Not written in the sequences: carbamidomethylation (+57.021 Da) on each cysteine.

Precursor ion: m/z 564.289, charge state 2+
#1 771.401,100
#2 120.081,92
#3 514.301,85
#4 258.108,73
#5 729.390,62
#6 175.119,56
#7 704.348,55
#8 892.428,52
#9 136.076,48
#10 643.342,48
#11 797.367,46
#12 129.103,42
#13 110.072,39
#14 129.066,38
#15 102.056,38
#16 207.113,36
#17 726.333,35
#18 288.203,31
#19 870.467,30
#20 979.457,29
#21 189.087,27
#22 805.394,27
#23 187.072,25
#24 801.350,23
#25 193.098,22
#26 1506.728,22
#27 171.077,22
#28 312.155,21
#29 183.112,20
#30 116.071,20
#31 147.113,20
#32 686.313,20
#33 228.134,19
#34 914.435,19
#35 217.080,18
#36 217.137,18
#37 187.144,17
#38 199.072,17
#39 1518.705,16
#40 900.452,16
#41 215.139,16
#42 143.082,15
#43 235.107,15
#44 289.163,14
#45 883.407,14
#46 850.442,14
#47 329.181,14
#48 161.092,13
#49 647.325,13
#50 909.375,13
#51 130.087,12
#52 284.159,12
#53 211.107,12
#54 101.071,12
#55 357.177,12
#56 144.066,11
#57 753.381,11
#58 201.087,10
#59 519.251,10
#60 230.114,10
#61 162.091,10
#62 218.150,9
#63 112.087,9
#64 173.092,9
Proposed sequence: LNGNPLETNR (moderate, 70%)
Precursor neutral mass: 1126.563 Da
Marked peaks: 102.056: Imm-E, 112.087: Imm-R-NH3, 175.119: y1, 211.107: b2-NH3, 228.134: b2, 289.163: y2, 519.251: y4, 729.390: y6, 900.452: y8

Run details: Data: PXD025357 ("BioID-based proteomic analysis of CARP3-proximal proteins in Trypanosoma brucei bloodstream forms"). The sample was taken from Trypanosoma brucei. Sample details: material: cells; time: bloodstream form. Protease for the digest: trypsin. The mass spectrometer used for acquisition was Q Exactive. These are deconvoluted peaks, so an ion of higher charge, the precursor included, can appear at its 1+ m/z.